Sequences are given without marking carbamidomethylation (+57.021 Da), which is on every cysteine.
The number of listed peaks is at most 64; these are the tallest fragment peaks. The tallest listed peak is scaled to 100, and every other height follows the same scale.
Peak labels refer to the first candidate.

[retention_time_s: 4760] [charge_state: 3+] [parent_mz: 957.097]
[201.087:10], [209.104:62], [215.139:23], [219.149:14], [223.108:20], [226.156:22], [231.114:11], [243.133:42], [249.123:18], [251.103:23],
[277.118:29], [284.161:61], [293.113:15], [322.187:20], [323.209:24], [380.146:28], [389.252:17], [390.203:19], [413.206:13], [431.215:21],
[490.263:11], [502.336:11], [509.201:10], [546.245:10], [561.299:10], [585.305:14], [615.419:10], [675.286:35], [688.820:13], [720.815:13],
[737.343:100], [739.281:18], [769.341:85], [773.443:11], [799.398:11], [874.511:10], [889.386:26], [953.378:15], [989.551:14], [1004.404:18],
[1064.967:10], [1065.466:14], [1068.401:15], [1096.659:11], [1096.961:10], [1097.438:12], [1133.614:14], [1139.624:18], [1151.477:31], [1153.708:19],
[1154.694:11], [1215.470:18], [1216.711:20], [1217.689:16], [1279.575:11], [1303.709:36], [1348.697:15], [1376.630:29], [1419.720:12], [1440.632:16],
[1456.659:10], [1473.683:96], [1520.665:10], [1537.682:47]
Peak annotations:
m/z 284.161: b3-H2O
m/z 323.209: int. PPK
m/z 380.146: int. SYE
m/z 390.203: int. LEF
m/z 413.206: b4-H2O
m/z 431.215: b4
m/z 490.263: int. KFDV
m/z 546.245: y4-CH4SO
m/z 585.305: int. PPKFD
m/z 675.286: y5-CH4SO
m/z 688.820: y11-CH4SO^2+
m/z 720.815: y11^2+
m/z 737.343: y12-CH4SO^2+
m/z 739.281: y5
m/z 769.341: y12^2+
m/z 889.386: y7-CH4SO
m/z 953.378: y7
m/z 1004.404: y8-CH4SO
m/z 1064.967: y17-CH4SO^2+
m/z 1065.466: y17-CH4SO^2+ iso1
m/z 1068.401: y8
m/z 1096.961: y17^2+
m/z 1151.477: y9-CH4SO
m/z 1215.470: y9
m/z 1279.575: y10-CH4SO
m/z 1376.630: y11-CH4SO
m/z 1440.632: y11
m/z 1473.683: y12-CH4SO
m/z 1520.665: y12-NH3
m/z 1537.682: y12
Proposed sequence: STLEFVSYEFEPPKFDVDECM[Oxidation]QR
Posterior probability: 0.90
PTMs: oxidation on M21 | Molecular formula: C127H185N29O43S2 | Monoisotopic mass: 2868.2622 Da | Explained intensity: 58% | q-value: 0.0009 | Neutral mass: 2868.269 Da | Order taken from the database: S1-E4, F5-V6, S7-E11, P13-K14, V17-D18, E19-R23

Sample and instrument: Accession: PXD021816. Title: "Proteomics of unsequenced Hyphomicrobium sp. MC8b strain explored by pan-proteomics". Sample from Hyphomicrobium sp. MC8b. Experimental condition: strain: MC8b; material: cells; medium: mineral minimal medium; time: exponential phase; genome: PRJEB40967. enzyme=trypsin. Analysis was carried out on Q Exactive HF.